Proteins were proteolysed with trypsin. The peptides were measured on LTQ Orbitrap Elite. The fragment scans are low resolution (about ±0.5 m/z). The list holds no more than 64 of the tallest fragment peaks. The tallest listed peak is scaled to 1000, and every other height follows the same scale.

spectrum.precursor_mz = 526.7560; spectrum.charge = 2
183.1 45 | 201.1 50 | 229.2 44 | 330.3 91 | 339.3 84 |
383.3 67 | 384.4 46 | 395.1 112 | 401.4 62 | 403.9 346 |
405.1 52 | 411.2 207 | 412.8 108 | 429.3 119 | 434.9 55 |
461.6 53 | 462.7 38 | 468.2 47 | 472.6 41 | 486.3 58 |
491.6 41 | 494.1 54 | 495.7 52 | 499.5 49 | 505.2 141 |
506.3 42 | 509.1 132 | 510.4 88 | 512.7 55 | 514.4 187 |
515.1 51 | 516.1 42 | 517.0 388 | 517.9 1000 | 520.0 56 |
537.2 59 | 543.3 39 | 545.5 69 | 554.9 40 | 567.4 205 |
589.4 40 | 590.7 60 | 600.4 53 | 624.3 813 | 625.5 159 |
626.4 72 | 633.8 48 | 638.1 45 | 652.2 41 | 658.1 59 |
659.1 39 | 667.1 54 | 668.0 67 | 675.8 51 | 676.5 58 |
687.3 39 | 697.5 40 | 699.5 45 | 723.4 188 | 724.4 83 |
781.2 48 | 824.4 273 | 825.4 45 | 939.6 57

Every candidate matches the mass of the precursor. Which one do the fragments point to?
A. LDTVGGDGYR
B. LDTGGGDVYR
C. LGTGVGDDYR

A, i.e. LDTVGGDGYR.

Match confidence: 0.99
Ion assignments: 517.9 = prec-H2O^2, 624.3 = y6, 403.9 = y8-H2O^2, 824.4 = y8, 411.2 = b4-H2O, 567.4 = y5, 723.4 = y7, 625.5 = y6 isotope, 429.3 = b4, 395.1 = y3, 412.8 = y8^2, 330.3 = b3, 510.4 = y4, 724.4 = y7 isotope, 486.3 = b5, 201.1 = a2, 468.2 = b5-H2O, 825.4 = y8 isotope, 229.2 = b2, 543.3 = b6, 687.3 = a8